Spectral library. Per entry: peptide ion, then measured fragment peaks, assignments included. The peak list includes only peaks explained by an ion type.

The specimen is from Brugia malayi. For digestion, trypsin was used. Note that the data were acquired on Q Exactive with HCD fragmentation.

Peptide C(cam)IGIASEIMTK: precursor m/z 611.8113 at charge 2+
  102.0550 [9] "immonium E"
  104.0530 [2] "immonium M"
  129.1021 [10] "y(1)-H2O"
  130.0860 [7] "y(1)-NH3"
  133.0427 [24] "a(1)"
  147.1123 [12] "y(1)"
  230.1490 [2] "y(2)-H2O"
  242.1491 [2] "internal GIA"
  246.1263 [100] "a(2)"
  248.1598 [9] "y(2)"
  270.1076 [9] "internal ASE-H2O"
  274.1211 [18] "b(2)"
  288.1191 [4] "internal ASE"
  312.1543 [3] "internal SEI-H2O"
  330.1642 [3] "internal SEI"
  331.1429 [23] "b(3)"
  379.2003 [10] "y(3)"
  444.2263 [2] "b(4)"
  492.2831 [2] "y(4)"
  602.8037 [3] "precursor-H2O 2+"
  708.3576 [7] "y(6)"
  779.3938 [16] "y(7)"
  892.4821 [2] "y(8)"
  949.4996 [28] "y(9)"
Reliability: secure